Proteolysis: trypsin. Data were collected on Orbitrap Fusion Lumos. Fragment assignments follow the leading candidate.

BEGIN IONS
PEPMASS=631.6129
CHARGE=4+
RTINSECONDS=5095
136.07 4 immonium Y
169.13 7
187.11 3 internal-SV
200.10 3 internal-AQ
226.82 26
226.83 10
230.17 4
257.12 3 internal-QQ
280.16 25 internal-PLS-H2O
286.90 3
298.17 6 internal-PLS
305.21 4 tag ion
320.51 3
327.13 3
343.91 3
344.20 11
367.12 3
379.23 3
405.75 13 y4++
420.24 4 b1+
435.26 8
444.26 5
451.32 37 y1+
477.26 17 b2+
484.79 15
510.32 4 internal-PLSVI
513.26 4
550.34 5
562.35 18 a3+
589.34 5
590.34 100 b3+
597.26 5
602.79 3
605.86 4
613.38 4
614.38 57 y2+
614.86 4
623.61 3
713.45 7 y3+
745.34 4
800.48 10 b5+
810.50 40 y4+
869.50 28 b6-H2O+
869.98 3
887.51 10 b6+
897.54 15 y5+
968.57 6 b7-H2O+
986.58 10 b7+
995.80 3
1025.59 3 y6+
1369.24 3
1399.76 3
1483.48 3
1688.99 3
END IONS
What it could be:
1. [TMTpro]-DGIPLSVIEAAQQSPVYK[TMTpro] (99%)
Molecular formula: C102[13C]14H189N23[15N]4O34
Mass error: -0.6 ppm
Bond coverage: 12 of 17
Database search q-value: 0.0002
Residues whose order the peaks leave open: P4-L5, I8-Q12